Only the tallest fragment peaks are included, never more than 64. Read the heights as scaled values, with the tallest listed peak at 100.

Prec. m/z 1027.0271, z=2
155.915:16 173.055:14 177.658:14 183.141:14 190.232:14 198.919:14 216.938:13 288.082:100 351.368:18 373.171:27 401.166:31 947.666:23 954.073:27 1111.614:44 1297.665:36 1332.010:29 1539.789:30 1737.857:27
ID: DGDLIELDAPNNALNVLEK, probability 0.90
Modified residues: none | Calculated mass: 2052.0375 Da | Matched intensity: 57% | Bonds covered: 6 of 18 | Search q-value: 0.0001
Identified fragments:
b2: 173.055
b3: 288.082
a4: 373.171
b4: 401.166
y10: 1111.614
y12: 1297.665
y14: 1539.789

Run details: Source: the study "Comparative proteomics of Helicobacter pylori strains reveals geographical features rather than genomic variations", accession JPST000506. Sample conditions: organism: Helicobacter pylori. The peptides come from proteins digested with trypsin.